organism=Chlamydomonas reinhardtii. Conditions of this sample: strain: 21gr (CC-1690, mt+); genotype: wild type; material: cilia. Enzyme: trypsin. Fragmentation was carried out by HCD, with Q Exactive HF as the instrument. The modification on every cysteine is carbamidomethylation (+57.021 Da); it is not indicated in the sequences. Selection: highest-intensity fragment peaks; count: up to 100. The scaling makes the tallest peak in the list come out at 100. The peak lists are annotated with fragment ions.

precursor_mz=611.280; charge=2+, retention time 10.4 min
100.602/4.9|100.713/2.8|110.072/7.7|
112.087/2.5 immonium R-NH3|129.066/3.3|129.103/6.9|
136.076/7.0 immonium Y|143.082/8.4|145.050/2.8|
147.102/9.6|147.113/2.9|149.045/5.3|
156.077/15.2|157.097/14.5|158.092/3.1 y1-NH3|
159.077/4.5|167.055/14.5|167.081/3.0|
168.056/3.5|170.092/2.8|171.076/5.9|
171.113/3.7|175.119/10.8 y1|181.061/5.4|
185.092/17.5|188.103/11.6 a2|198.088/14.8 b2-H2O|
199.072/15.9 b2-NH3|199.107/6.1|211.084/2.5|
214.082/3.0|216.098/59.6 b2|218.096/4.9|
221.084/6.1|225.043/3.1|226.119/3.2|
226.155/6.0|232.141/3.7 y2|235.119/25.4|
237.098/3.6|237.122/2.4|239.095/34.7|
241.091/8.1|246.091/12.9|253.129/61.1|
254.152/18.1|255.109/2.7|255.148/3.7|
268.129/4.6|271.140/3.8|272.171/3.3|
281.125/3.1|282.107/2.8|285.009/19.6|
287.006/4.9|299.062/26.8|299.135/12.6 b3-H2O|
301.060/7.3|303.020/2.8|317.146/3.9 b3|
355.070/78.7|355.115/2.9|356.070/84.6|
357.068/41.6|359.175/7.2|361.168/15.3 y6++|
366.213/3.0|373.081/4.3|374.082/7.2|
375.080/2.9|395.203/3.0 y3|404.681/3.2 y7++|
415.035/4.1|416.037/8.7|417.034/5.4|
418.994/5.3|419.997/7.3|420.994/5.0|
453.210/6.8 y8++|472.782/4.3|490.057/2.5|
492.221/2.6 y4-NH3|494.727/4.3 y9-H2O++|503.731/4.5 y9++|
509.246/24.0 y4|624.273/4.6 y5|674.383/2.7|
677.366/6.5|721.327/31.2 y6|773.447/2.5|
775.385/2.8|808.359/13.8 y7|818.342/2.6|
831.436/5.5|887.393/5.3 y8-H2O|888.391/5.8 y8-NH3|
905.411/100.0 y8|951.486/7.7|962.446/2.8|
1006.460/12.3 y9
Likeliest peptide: NTTPSPDNYGR
Reliability: high
Modified residues: none; Elemental formula: C50H76N16O20; Backbone bonds with an ion: 9 of 10; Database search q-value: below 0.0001; Protein's organism: Chlamydomonas reinhardtii; Order taken from the database: N1-T2